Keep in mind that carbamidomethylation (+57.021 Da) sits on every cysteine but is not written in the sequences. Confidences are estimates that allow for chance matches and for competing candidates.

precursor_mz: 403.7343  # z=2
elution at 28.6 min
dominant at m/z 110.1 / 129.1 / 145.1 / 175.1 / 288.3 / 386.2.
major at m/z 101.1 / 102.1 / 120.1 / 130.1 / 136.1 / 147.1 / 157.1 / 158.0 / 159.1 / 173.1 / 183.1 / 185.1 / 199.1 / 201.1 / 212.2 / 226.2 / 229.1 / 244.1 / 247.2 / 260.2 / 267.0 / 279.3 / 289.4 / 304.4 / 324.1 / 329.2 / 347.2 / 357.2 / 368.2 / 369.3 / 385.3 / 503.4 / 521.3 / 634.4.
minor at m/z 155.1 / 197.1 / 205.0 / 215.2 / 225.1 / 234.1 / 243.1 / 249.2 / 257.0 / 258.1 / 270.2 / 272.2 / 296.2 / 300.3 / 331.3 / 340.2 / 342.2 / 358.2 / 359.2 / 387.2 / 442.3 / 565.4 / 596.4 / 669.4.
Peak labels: 147.1: y1, 260.2: y2, 347.2: y3, 521.3: y5, 634.4: y6, 173.1: b2, 129.1: y1-18, 155.1: b2-18, 442.3: b5-18, 145.1: a2
First choice: TALSSSLK, firm, 99%
PTMs: none
Elemental formula: C34H63N9O13
Precursor error: -0.6 ppm
Share of listed intensity explained: 20%
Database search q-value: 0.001
Protein: Lipoyl amidotransferase LIPT1, mitochondrial (Lipt1, Q8VCM4)
Location: 187-194
Species: Mus musculus
Precursor neutral mass: 805.454 Da
Residues whose order the peaks leave open: T1-A2

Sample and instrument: The biological source of the sample is Mus musculus. Enzyme: trypsin. Fragment tolerance: 0.5 m/z.